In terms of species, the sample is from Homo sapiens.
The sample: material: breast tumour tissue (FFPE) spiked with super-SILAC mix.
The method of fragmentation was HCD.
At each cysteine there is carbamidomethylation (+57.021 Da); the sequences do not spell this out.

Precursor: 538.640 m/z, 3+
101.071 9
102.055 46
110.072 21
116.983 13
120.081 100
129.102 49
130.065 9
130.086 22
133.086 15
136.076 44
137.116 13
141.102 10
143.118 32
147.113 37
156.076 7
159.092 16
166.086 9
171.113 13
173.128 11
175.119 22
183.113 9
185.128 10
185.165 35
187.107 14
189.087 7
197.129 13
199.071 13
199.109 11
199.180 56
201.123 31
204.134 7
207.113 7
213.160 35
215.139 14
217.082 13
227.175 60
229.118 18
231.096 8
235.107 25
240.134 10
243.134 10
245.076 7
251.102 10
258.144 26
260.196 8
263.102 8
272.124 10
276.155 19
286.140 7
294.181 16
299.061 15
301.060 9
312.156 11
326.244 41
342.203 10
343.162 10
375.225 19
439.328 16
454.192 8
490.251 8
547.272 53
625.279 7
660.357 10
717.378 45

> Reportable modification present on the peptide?
No, none to report.

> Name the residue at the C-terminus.
It is lysine (K).

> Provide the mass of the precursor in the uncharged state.
1612.898 Da = 3 × (m/z − 1.00728).

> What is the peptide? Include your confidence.
ILVLLDTEGLGDVEK
Probability: 99%

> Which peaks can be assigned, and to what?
{"imm E": 102.055, "y1-H2O": 129.102, "y1-NH3": 130.086, "y1": 147.113, "a2": 199.180, "b2": 227.175, "y2-H2O": 258.144, "int(GDV)": 272.124, "y2": 276.155, "int(LGD)": 286.140, "b3": 326.244, "int(LLD)": 342.203, "int(GLGD)": 343.162, "y3": 375.225, "b4": 439.328, "y4": 490.251, "y5": 547.272, "y6": 660.357, "y7": 717.378}

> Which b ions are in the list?
b2, b3 and b4.